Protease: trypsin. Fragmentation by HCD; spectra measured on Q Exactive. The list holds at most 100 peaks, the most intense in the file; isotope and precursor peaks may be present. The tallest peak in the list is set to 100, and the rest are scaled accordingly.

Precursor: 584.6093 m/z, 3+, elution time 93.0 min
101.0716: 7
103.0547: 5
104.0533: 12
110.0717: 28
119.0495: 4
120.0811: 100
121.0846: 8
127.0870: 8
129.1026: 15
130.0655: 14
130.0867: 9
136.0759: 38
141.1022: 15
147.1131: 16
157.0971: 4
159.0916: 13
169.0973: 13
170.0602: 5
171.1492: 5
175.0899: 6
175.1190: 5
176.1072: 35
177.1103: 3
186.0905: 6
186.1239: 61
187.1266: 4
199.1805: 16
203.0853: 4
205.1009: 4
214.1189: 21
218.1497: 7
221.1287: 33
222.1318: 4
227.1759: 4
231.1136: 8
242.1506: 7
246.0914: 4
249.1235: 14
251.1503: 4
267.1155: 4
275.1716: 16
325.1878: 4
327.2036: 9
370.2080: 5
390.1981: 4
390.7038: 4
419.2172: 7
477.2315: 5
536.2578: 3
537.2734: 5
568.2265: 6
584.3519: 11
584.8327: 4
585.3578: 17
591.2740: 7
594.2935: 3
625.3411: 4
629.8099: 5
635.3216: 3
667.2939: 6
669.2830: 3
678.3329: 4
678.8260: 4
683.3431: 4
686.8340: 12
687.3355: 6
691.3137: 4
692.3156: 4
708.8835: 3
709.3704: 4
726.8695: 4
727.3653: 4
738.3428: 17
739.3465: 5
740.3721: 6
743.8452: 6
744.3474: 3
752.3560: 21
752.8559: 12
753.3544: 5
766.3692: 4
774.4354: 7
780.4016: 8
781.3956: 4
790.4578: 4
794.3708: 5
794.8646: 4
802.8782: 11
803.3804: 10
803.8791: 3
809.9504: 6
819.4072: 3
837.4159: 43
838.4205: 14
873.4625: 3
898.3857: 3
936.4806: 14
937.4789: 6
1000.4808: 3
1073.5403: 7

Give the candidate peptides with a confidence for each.
FTMNANHVVFNSDGAK
Chance of being right: 99%

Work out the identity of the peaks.
- 104.0533: imm M
- 110.0717: imm H
- 120.0811: imm F
- 121.0846: imm F isotope
- 129.1026: y1-H2O
- 130.0867: y1-NH3
- 147.1131: y1
- 218.1497: y2
- 221.1287: a2
- 222.1318: a2 isotope
- 231.1136: b2-H2O
- 246.0914: internal MN
- 249.1235: b2
- 275.1716: y3
- 390.1981: y4
- 477.2315: y5
- 537.2734: y10²⁺
- 591.2740: y6
- 594.2935: y11²⁺
- 629.8099: y12²⁺
- 686.8340: y13²⁺
- 687.3355: y13²⁺ isotope
- 738.3428: y7
- 739.3465: y7 isotope
- 743.8452: y14-NH3²⁺
- 744.3474: y14-NH3²⁺ isotope
- 752.3560: y14²⁺
- 752.8559: y14²⁺ isotope
- 753.3544: y14²⁺ 2nd isotope
- 794.3708: y15-NH3²⁺
- 802.8782: y15²⁺
- 803.3804: y15²⁺ isotope
- 803.8791: y15²⁺ 2nd isotope
- 819.4072: y8-H2O
- 837.4159: y8
- 838.4205: y8 isotope
- 898.3857: b8-NH3
- 936.4806: y9
- 937.4789: y9 isotope
- 1073.5403: y10